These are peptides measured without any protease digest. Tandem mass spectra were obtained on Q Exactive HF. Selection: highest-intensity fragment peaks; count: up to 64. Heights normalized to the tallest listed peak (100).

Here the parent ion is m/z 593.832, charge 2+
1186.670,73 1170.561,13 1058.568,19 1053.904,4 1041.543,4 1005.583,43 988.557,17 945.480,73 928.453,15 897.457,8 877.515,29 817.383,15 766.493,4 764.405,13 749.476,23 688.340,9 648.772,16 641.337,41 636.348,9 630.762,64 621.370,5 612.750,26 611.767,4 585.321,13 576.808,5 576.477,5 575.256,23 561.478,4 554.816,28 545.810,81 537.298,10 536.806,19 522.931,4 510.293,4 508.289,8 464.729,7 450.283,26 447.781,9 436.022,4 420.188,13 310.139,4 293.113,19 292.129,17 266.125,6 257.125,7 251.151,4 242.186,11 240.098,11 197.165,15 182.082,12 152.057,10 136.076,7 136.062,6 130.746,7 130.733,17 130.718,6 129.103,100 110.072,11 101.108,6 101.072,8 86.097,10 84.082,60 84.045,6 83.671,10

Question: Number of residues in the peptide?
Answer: It contains 9 residues.

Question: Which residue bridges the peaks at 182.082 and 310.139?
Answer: Taking the difference yields 128.057, in agreement with glutamine (Q), residue mass 128.059.

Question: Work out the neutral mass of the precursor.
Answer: Computed: 1185.649 Da. Method: (m/z − 1.00728) × 2.

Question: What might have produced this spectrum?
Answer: KIKELHQQY
Est. probability: 0.99

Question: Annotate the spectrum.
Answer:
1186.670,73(none) 1170.561,13(none) 1058.568,19(y8) 1053.904,4(none) 1041.543,4(y8-NH3) 1005.583,43(b8) 988.557,17(b8-NH3) 945.480,73(y7) 928.453,15(y7-NH3) 897.457,8(none) 877.515,29(none) 817.383,15(y6) 766.493,4(none) 764.405,13(none) 749.476,23(none) 688.340,9(y5) 648.772,16(none) 641.337,41(none) 636.348,9(none) 630.762,64(none) 621.370,5(none) 612.750,26(none) 611.767,4(none) 585.321,13(precursor-NH3++) 576.808,5(none) 576.477,5(none) 575.256,23(y4) 561.478,4(none) 554.816,28(none) 545.810,81(none) 537.298,10(none) 536.806,19(none) 522.931,4(none) 510.293,4(none) 508.289,8(int KELH) 464.729,7(y7-NH3++) 450.283,26(none) 447.781,9(none) 436.022,4(none) 420.188,13(y3-H2O) 310.139,4(y2) 293.113,19(y2-NH3) 292.129,17(y2-H2O) 266.125,6(none) 257.125,7(none) 251.151,4(none) 242.186,11(b2) 240.098,11(none) 197.165,15(none) 182.082,12(y1) 152.057,10(none) 136.076,7(imm Y) 136.062,6(none) 130.746,7(none) 130.733,17(none) 130.718,6(none) 129.103,100(none) 110.072,11(imm H) 101.108,6(a1) 101.072,8(imm Q) 86.097,10(imm L/I) 84.082,60(imm K-NH3) 84.045,6(imm E-H2O) 83.671,10(none)

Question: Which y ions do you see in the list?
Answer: y1, y2, y4, y5, y6, y7 and y8.

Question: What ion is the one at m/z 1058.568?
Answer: m/z: 1058.568 | Ion: y8 | Description: the last 8 residues (IKELHQQY), charge 1+